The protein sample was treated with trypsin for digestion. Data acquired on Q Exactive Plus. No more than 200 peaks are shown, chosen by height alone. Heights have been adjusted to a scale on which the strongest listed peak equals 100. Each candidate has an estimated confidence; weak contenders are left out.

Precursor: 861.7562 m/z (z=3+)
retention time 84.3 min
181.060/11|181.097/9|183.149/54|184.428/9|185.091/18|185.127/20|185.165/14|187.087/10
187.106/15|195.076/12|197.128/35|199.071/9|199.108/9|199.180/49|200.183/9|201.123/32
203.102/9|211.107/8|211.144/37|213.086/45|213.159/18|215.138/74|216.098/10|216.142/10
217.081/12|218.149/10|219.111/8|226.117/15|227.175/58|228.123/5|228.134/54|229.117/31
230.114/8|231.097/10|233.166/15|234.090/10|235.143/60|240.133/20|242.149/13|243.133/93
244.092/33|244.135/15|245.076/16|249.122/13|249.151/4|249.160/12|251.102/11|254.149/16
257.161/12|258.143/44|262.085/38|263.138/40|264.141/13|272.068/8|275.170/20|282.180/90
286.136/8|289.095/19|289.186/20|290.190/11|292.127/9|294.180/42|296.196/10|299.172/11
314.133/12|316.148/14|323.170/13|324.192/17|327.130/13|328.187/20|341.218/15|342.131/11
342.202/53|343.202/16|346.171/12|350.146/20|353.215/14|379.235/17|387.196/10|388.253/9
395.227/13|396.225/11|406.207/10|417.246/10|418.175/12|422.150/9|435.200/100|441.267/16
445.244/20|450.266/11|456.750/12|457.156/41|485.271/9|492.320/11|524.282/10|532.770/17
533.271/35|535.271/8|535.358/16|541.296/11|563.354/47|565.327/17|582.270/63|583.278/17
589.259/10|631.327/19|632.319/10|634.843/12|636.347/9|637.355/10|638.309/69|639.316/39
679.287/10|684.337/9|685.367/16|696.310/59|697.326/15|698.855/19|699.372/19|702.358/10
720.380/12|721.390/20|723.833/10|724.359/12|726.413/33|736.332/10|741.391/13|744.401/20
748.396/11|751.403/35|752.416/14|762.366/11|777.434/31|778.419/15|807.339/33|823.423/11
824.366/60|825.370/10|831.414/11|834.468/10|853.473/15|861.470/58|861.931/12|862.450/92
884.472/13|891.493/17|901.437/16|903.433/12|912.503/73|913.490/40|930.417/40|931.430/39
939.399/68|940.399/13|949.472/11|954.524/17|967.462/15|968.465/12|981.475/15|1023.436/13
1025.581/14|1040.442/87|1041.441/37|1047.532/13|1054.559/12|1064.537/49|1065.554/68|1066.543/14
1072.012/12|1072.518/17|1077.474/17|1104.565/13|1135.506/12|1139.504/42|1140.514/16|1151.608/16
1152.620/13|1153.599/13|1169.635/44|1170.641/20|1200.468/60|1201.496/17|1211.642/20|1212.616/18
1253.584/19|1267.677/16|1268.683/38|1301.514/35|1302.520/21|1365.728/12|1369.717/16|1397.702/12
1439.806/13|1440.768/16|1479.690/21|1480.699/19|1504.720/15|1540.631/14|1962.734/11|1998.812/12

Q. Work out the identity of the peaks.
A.
275.170 y_2
435.200 y_3
582.270 y_4
696.310 y_5
824.366 y_6
939.399 y_7
1040.442 y_8
1200.468 y_9
1301.514 y_10
282.180 b_3
379.235 b_4
450.266 b_5
563.354 b_6
726.413 b_7
912.503 b_8
1025.581 b_9
1169.635 b_11
257.161 y_2-H2O
258.143 y_2-NH3
418.175 y_3-NH3
679.287 y_5-NH3
807.339 y_6-NH3
1023.436 y_8-NH3
1540.631 y_13-H2O
1151.608 b_11-H2O
1365.728 b_13-H2O
535.358 a_6
422.150 internal NFC[+57.0215]
445.244 internal PAIY
492.320 internal PLPAI
744.401 internal PAIYWL
583.278 y_4 isotope
825.370 y_6 isotope
940.399 y_7 isotope
1041.441 y_8 isotope
1152.620 b_11-H2O isotope
1170.641 b_11 isotope
1302.520 y_10 isotope

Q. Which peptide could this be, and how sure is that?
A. APLPAIYWLSGLTC[+57.0215]TDQNFC[+57.0215]QK (90%)

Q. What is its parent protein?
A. S-formylglutathione hydrolase (PHATRDRAFT_17427, B7FP91), residues 54 to 75.

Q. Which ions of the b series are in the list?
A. b3, b4, b5, b6, b7, b8, b9 and b11.